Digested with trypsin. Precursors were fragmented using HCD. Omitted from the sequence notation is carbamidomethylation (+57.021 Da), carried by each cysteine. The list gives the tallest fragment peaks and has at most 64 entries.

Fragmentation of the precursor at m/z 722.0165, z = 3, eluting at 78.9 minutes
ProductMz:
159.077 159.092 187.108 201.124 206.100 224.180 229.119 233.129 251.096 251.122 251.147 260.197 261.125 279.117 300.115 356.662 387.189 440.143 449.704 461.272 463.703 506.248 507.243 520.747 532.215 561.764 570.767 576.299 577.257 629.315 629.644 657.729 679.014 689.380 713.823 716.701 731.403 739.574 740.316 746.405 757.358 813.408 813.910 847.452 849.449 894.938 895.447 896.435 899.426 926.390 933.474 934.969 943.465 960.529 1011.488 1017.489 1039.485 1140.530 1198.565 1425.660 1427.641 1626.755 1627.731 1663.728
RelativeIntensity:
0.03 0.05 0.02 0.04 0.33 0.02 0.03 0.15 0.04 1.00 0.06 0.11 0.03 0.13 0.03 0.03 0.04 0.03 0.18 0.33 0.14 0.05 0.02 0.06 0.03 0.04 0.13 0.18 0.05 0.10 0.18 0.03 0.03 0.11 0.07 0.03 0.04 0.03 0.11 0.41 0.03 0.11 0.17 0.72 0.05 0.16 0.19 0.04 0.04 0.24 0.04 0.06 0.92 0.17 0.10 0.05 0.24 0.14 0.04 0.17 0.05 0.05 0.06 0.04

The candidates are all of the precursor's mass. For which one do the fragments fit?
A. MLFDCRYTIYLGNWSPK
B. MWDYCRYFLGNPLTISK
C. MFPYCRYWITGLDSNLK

Answer: C

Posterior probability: 99%
Identified fragments: 159.077 = internal-TG; 159.092 = imm(W); 201.124 = internal-LD-CO; 229.119 = internal-LD; 233.129 = internal-PY-CO; 251.122 = a2; 260.197 = y2; 261.125 = internal-PY; 279.117 = b2; 387.189 = internal-TGLD; 461.272 = y4; 506.248 = internal-RYW; 576.299 = y5; 577.257 = internal-PYCR; 629.315 = y15³⁺; 629.644 = y15³⁺ M+1; 689.380 = y6; 740.316 = internal-PYCRY; 746.405 = y7; 813.408 = y13²⁺; 813.910 = y13²⁺ M+1; 847.452 = y8; 894.938 = y14²⁺; 895.447 = y14²⁺ M+1; 943.465 = y15²⁺; 960.529 = y9